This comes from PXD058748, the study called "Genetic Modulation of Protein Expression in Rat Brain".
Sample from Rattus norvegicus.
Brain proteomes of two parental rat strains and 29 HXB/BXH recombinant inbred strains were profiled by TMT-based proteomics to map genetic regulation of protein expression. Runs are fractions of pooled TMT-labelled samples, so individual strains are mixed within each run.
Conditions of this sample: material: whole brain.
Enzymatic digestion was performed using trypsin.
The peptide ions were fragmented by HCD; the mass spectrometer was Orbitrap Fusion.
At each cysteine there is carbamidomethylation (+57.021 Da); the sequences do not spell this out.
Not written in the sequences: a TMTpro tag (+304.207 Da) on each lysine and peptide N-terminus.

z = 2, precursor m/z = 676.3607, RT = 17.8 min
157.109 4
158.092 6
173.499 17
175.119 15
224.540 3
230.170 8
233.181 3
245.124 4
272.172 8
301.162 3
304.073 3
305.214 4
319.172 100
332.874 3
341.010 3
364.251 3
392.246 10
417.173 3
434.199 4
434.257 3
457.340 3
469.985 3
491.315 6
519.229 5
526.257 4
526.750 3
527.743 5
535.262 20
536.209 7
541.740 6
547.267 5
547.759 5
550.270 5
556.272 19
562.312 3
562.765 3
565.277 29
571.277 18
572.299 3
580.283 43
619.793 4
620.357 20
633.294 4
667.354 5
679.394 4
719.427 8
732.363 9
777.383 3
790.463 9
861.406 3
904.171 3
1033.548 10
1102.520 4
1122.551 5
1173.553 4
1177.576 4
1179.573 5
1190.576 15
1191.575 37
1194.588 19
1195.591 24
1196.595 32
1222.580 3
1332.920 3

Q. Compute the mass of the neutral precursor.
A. That works out to 1350.707 Da: (m/z − 1.00728) × 2.

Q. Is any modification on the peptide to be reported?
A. No, nothing to report.

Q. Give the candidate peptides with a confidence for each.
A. SVEVAQDGSR [99%]

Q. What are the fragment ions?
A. {"175.119": "y(1)", "319.172": "y(3)", "434.199": "y(4)", "633.294": "y(6)", "732.363": "y(7)", "861.406": "y(8)", "392.246": "b(1)", "491.315": "b(2)", "620.357": "b(3)", "719.427": "b(4)", "790.463": "b(5)", "1033.548": "b(7)", "157.109": "y(1)-H2O", "158.092": "y(1)-NH3", "245.124": "y(2)-NH3", "301.162": "y(3)-H2O", "417.173": "y(4)-NH3", "364.251": "a(1)", "667.354": "prec-H2O++", "305.214": "intact tag"}

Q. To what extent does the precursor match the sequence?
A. Using the theoretical m/z of 676.3605, one obtains an error of +0.3 ppm.

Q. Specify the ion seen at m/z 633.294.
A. You are looking at y(6) at m/z 633.294, which corresponds to the last 6 residues (AQDGSR), charge 1+.

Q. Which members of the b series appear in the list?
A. b1, b2, b3, b4, b5 and b7.